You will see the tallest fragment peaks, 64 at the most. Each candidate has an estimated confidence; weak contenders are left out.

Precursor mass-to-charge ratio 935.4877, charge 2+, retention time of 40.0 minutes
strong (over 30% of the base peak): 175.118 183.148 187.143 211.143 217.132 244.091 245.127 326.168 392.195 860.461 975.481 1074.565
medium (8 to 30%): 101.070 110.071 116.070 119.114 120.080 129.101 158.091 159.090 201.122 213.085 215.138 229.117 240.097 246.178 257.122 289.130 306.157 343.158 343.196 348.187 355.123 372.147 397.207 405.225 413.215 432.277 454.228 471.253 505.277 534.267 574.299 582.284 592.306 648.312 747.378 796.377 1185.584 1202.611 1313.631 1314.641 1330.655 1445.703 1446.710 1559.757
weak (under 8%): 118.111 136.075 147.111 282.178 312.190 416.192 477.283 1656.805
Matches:
#1 TLPLDQQVDIVNEVMR, 99%
Modifications: none; Chemical formula: C80H136N22O27S; Calculated monoisotopic mass: 1868.9666 Da; Error: -3.1 ppm; Bond coverage: 13 of 15; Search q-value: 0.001; Organism: Clonorchis sinensis; Residues the ladder does not order: T1-L2, D5-Q6
What each peak is:
- 175.118: y1 +R
- 306.157: y2 +M
- 405.225: y3 +V
- 534.267: y4 +E
- 648.312: y5 +N
- 747.378: y6 +V
- 860.461: y7 +I
- 975.481: y8 +D
- 1074.565: y9 +V
- 1202.611: y10 +Q
- 1445.703: y12 +DQ
- 215.138: b2 +TL
- 312.190: b3 +P
- 158.091: y1-17
- 289.130: y2-17
- 1185.584: y10-17
- 187.143: a2
- 326.168: internal-PLD
- 343.158: internal-QVD
- 372.147: internal-DQQ
- 454.228: internal-PLDQ
- 582.284: internal-PLDQQ
- 101.070: immonium Q
- 1446.710: y12 13C

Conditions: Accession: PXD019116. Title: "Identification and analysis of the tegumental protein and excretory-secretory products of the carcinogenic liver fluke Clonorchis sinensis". Species listed for the study: Rattus norvegicus and Clonorchis sinensis. The sample: time: adult stage. Proteins were cut into peptides with trypsin. These spectra were measured on LTQ Orbitrap Elite.